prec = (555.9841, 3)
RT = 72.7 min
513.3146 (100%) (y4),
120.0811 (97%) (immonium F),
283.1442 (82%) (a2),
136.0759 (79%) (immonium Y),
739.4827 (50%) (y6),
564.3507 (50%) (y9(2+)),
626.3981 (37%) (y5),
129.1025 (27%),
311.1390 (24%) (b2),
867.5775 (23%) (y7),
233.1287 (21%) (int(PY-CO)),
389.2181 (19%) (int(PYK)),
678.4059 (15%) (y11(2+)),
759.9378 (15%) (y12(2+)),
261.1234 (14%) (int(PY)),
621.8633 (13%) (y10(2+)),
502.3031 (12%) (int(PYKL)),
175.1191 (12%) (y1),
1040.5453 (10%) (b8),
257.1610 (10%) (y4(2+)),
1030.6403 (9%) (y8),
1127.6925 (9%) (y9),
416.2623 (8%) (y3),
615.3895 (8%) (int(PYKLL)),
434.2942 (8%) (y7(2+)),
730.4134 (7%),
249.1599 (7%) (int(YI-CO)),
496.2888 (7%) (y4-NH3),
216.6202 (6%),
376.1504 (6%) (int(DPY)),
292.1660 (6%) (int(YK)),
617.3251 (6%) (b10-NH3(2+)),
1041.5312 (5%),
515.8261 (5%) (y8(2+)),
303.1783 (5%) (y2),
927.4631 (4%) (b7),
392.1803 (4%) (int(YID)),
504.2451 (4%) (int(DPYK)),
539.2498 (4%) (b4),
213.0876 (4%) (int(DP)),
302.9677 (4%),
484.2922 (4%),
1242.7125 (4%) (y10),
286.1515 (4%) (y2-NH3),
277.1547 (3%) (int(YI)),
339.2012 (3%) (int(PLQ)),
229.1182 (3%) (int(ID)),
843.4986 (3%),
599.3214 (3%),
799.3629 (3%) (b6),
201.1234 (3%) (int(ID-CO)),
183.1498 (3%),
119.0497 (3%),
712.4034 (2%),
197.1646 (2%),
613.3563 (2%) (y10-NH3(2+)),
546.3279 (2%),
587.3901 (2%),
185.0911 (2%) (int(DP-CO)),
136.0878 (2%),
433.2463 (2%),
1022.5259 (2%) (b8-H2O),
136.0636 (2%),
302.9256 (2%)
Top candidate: FYIDPYKLLPLQR - 0.99
Chemical formula: C82H124N18O19 | Error: +0.9 ppm | Matched intensity: 91% | Bond coverage: 12 of 12 | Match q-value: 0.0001 | Protein match: H/ACA ribonucleoprotein complex subunit 1 (GAR1, Q9NY12) | Precursor neutral mass: 1664.930 Da | Residues whose order the peaks leave open: none

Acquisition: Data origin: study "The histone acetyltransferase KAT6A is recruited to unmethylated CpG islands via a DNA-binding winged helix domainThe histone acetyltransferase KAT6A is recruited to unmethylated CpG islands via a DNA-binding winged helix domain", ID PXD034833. The sample is from Homo sapiens. The sample: strain: HEK293; material: cells; extract: FLAG immunoprecipitation. Digestion was done with trypsin. Peptides were fragmented with HCD and the spectra were recorded on Q Exactive HF.